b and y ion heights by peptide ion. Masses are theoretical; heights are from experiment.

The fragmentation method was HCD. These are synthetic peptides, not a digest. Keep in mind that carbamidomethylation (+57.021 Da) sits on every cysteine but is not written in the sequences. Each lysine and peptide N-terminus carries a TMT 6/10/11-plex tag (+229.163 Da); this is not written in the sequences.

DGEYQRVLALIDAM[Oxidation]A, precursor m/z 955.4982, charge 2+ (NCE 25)
237.090	70	y2
308.127	40	y3
345.197	130	b1
423.154	40	y4
531.261	50	b3
536.238	30	y5
595.822	20	b8^2
631.341	30	b9^2
649.323	20	y6
687.883	90	b10^2
720.360	20	y7
744.425	200	b11^2
801.938	999	b12^2
837.457	220	b13^2
910.974	240	b14^2
1190.637	50	b8
1261.674	30	b9
1374.758	30	b10
1487.842	40	b11
1565.799	30	y14

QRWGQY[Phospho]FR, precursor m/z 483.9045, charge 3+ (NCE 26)
120.081	190	imm(F)
175.119	460	y1
257.669	999	b2^2
322.187	150	y2
347.141	40	y4^2
350.708	420	b3^2
358.229	110	b1
375.652	150	y5^2
379.219	629	b4^2
443.248	589	b5^2
468.692	160	y6^2
514.330	70	b2
546.742	100	y7^2
564.763	669	b6^2
565.217	290	y3
638.297	689	b7^2
693.276	220	y4
750.297	509	y5

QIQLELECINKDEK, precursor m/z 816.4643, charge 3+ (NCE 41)
358.229	999	b1
376.276	280	y1
471.313	380	b2
489.305	40	y4^2
505.318	440	y2
546.327	60	y5^2
599.371	509	b3
602.869	40	y6^2
620.345	160	y3
682.884	80	y7^2
712.456	220	b4
747.405	30	y8^2
803.947	80	y9^2
841.498	410	b5
868.469	40	y10^2
925.011	50	y11^2
954.582	130	b6
972.037	60	b12^2
977.603	50	y4
989.040	40	y12^2
1045.582	50	y13^2
1083.625	110	b7
1091.646	120	y5
1243.655	60	b8
1364.761	60	y7
1470.782	30	b10
1493.803	30	y8
1606.887	30	y9
1735.930	20	y10

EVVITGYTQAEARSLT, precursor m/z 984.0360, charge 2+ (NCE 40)
359.213	999	b1
458.281	829	b2
476.283	30	y4
547.320	250	y5
557.350	729	b3
670.434	300	b4
676.362	30	y6
747.400	40	y7
771.481	150	b5
824.449	40	b13^2
828.503	190	b6
875.458	30	y8
924.507	10	b15^2
976.506	50	y9
991.566	130	b7
1092.614	60	b8
1139.569	40	y10
1196.591	180	y11
1220.672	20	b9
1291.710	30	b10
1297.638	250	y12
1410.722	170	y13
1420.752	20	b11
1491.789	20	b12
1509.791	130	y14
1608.859	70	y15

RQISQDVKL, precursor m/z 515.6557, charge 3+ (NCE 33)
421.756	20	b5^2
479.269	130	b6^2
489.360	60	y2
516.319	999	y7^2
528.804	10	b7^2
588.428	50	y3
703.455	30	y4

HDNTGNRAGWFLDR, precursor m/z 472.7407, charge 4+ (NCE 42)
175.119	999	y1
184.118	470	b1^2
241.632	240	b2^2
275.653	20	y4^2
290.146	300	y2
298.653	160	b3^2
349.177	10	b4^2
367.229	519	b1
368.692	20	y5^2
377.688	10	b5^2
403.230	370	y3
434.709	10	b6^2
482.256	320	b2
510.772	10	y8^2
512.760	30	b7^2
548.278	10	b8^2
550.298	230	y4
567.794	40	y9^2
576.789	60	b9^2
596.299	180	b3
646.828	60	y11^2
697.347	10	b4
703.850	10	y12^2
736.378	30	y5
743.363	20	b11^2
754.368	10	b5
793.399	80	y6
864.436	70	y7
868.411	20	b6

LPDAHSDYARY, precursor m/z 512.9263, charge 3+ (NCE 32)
182.081	20	y1
338.182	10	y2
343.254	260	b1
382.219	70	b5^2
409.219	80	y3
425.735	30	b6^2
456.204	130	y7^2
491.723	110	y8^2
555.334	999	b3
564.780	10	b8^2
572.283	250	y4
597.762	40	y10^2
626.371	609	b4
687.310	180	y5
774.342	719	y6
911.401	40	y7

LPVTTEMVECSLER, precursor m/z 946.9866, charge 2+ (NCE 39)
175.119	280	y1
304.162	30	y2
343.254	999	b1
417.246	20	y3
440.307	60	b2
504.278	40	y4
539.375	80	b3
640.423	50	b4
664.308	190	y5
741.471	20	b5
793.351	80	y6
870.513	110	b6
892.419	50	y7
1001.554	100	b7
1023.460	150	y8
1100.622	40	b8
1152.502	70	y9
1229.665	40	b9
1253.550	80	y10
1354.598	190	y11
1453.666	40	y12
1550.719	629	y13

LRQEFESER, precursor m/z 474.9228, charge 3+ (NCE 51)
175.119	999	y1
250.181	140	b2^2
304.162	80	y2
314.211	40	b3^2
334.156	20	y5^2
343.254	350	b1
378.732	180	b4^2
391.194	270	y3
452.266	40	b5^2
499.355	220	b2
520.236	140	y4
667.305	100	y5
756.457	20	b4
796.347	50	y6
924.406	30	y7

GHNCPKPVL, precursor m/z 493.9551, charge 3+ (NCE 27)
231.170	20	y2
269.650	70	b3^2
328.223	260	y3
349.666	310	b4^2
391.771	50	y5^2
424.251	70	b2
471.786	20	y6^2
538.294	50	b3
576.821	999	b6^2
674.882	20	b8^2
685.481	30	y4
698.324	50	b4
782.534	180	y5